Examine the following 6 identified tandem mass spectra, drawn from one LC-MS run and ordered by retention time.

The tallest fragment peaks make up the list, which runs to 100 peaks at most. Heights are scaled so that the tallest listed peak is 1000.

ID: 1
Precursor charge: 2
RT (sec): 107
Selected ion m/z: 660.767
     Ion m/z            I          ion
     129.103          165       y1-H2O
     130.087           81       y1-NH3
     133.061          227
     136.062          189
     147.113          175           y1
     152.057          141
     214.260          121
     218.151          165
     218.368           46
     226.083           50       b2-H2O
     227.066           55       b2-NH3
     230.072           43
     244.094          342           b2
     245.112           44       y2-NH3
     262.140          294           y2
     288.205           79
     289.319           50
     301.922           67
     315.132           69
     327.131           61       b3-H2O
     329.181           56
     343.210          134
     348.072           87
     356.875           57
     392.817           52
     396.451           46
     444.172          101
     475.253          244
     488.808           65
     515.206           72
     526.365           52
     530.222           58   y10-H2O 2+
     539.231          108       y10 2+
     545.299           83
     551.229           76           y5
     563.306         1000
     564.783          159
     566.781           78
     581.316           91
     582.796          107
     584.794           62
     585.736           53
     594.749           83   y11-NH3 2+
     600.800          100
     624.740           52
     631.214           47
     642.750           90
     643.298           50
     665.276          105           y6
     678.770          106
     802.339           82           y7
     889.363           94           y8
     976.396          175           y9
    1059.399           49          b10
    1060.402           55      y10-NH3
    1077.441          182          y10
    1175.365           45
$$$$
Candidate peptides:
* DQTSSHNSSDDK (99%)
Calculated monoisotopic mass: 1319.5226 Da
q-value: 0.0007
From protein: Cytokine-like nuclear factor N-PAC (GLYR1, Q49A26)
Protein's organism: Homo sapiens
Residues whose order the peaks leave open: D1-Q2, S8-D10

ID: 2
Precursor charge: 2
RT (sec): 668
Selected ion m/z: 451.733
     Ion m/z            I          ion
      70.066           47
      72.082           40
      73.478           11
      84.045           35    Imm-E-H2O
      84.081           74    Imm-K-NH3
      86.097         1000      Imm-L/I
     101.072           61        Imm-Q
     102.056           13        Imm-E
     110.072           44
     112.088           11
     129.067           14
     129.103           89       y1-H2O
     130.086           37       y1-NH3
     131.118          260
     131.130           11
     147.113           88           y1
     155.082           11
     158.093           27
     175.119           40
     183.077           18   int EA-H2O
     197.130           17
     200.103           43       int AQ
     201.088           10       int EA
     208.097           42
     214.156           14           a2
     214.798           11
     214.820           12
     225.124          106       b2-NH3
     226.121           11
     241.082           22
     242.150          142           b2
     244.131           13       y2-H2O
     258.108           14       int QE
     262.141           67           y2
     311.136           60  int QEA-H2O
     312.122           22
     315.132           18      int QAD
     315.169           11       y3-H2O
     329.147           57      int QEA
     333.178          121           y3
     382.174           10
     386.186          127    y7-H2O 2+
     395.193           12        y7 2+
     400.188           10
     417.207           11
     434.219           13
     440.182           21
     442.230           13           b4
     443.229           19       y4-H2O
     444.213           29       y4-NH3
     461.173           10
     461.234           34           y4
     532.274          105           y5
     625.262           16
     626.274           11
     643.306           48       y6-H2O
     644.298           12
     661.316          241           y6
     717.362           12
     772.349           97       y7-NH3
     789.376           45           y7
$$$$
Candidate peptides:
* LQEAQADK (99%)
Calculated monoisotopic mass: 901.4505 Da
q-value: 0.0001
From protein: Ras-related protein Rab-44 (RAB44, Q7Z6P3)
Protein's organism: Homo sapiens
Residues whose order the peaks leave open: none

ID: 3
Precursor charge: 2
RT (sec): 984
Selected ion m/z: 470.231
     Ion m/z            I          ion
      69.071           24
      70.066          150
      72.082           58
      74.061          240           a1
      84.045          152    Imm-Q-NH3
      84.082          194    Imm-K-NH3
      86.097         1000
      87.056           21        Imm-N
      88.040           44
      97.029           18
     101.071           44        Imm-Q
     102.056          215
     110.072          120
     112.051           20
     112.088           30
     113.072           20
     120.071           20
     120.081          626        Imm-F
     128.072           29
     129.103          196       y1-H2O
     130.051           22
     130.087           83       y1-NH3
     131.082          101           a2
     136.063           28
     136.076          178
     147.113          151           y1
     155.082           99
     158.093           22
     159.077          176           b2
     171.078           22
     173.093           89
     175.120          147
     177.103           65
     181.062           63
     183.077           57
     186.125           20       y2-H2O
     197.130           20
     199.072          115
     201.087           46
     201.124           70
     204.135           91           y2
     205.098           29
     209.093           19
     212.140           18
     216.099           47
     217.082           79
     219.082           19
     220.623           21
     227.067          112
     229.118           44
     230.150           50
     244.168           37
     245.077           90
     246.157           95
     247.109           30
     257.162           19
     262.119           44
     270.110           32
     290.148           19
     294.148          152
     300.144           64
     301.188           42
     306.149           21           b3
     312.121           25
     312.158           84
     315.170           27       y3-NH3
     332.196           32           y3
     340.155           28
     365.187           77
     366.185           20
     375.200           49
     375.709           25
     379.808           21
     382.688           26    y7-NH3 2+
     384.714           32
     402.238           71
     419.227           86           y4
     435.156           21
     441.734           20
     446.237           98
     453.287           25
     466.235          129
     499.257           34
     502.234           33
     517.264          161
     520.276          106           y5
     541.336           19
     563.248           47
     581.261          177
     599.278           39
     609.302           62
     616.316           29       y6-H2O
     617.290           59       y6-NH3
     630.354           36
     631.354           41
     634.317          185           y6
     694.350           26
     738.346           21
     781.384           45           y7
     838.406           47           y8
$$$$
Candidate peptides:
* TGFNTSQGK (99%)
Calculated monoisotopic mass: 938.4458 Da
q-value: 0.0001
From protein: Endoplasmic reticulum transmembrane helix translocase (ATP13A1, Q9HD20)
Protein's organism: Homo sapiens
Residues whose order the peaks leave open: none

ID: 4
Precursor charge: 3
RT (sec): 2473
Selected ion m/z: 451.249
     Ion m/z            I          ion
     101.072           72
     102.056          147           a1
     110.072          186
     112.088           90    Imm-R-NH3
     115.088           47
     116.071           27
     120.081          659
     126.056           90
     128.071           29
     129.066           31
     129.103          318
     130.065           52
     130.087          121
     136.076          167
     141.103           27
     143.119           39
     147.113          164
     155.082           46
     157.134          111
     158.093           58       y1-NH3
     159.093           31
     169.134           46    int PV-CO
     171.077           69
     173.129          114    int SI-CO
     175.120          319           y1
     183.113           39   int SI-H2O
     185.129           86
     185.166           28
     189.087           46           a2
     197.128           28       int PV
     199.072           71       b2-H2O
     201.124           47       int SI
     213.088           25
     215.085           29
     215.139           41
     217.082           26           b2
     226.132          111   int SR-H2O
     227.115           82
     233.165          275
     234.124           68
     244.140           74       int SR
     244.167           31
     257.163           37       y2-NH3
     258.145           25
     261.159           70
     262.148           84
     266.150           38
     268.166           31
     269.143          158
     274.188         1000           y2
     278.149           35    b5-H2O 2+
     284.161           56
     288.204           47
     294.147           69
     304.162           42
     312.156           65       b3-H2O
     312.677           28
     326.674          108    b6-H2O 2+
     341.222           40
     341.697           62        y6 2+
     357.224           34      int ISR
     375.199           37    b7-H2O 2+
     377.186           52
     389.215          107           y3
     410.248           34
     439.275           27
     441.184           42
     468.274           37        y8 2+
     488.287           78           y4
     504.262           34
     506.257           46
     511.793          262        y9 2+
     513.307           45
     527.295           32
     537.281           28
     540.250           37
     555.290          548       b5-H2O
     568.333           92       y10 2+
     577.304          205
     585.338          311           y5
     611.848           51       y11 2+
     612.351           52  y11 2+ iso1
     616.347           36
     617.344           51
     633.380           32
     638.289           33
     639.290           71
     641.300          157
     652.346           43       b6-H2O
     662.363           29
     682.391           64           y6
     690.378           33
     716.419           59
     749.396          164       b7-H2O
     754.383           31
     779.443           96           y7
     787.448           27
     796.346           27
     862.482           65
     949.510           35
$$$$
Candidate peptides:
* ESISRPPPVDVR (99%)
Calculated monoisotopic mass: 1350.7256 Da
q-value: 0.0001
From protein: SR-related and CTD-associated factor 8 (SCAF8, Q9UPN6)
Protein's organism: Homo sapiens
Residues whose order the peaks leave open: none

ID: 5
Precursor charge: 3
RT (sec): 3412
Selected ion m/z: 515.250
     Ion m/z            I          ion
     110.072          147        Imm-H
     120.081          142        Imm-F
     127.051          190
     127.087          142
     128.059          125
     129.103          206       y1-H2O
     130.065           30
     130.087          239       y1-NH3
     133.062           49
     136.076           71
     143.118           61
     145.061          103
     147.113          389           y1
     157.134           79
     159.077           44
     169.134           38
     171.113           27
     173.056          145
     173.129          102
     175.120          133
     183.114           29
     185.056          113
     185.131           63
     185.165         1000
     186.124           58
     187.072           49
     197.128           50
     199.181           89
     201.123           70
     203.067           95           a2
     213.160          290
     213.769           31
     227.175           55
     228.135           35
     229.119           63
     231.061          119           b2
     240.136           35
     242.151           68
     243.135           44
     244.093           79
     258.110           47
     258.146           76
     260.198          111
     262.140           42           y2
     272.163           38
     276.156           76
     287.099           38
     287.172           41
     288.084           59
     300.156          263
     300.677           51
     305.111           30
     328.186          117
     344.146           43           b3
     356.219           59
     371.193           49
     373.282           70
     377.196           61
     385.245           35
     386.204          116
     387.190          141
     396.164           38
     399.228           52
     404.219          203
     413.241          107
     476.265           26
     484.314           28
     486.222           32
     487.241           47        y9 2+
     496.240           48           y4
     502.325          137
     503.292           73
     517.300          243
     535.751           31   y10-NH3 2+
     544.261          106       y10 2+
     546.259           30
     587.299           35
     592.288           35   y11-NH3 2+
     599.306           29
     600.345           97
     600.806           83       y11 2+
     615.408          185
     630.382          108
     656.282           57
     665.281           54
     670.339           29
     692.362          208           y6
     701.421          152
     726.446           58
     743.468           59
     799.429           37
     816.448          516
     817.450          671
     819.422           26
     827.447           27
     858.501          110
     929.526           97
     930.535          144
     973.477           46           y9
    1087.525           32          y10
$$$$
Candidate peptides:
* DDILNGSHPVSFDK (99%)
Calculated monoisotopic mass: 1542.7314 Da
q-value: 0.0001
From protein: Talin-1 (TLN1, Q9Y490)
Protein's organism: Homo sapiens
Residues whose order the peaks leave open: G6-H8, P9-V10, S11-F12
Probable co-eluting peptide: GDDQLELIK, charge 2, m/z 515.77; its peaks: b2 = 173.056, y2 = 260.198, b3 = 288.084, y3 = 373.282, y4 = 502.325, y5 = 615.408, y6 = 743.468

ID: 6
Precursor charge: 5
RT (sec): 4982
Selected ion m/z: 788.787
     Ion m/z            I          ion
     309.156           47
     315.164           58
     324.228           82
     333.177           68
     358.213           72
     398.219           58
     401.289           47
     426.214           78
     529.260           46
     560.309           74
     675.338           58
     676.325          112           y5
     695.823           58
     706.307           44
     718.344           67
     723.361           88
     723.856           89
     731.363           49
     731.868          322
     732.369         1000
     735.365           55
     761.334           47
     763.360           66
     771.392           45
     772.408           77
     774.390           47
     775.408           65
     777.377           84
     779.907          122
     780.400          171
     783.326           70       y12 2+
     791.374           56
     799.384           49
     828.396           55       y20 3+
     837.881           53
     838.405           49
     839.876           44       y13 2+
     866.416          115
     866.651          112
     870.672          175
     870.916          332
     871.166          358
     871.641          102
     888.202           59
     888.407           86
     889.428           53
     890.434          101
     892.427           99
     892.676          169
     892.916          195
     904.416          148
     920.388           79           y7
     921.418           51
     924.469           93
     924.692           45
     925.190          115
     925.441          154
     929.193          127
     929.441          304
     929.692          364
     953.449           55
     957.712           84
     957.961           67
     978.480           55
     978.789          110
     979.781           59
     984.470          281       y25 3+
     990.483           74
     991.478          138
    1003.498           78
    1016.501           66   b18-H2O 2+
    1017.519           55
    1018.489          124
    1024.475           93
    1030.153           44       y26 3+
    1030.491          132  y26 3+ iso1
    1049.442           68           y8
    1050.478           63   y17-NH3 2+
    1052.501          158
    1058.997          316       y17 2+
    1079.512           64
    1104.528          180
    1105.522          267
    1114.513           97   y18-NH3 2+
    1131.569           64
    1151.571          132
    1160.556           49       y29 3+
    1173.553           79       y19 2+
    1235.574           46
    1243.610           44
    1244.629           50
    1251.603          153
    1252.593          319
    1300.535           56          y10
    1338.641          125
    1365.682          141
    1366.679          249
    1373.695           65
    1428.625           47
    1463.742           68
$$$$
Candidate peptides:
* ILFSPFFHPGNSIHTQPEVILHQNHEEDNC(+57.02)VQR (90%)
Calculated monoisotopic mass: 3938.8911 Da
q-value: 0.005
From protein: Transcription factor ETV6 (ETV6, P41212)
Protein's organism: Homo sapiens
Residues whose order the peaks leave open: I1-S4, P5-F7, P9-I13, T15-Q16, P17-I20, H22-Q23, N24-H25, E27-D28, N29-R33
Probable co-eluting peptide: IPLFNTDVDNLEGK, charge 2, m/z 787.91; its peaks: b3 = 324.228, y3 = 333.177, y5 = 560.309, y6 = 675.338, y8 = 889.428, y9 = 990.483, y10 = 1104.528

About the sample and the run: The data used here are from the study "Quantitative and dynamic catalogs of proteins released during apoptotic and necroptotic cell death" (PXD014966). The analysed material came from Homo sapiens. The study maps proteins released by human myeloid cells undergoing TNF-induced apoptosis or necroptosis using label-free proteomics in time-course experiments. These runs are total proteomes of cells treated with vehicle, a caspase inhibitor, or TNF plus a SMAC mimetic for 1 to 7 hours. Recorded for this sample: time: 7 h; method: label-free. The proteins were cleaved with trypsin. These are HCD spectra.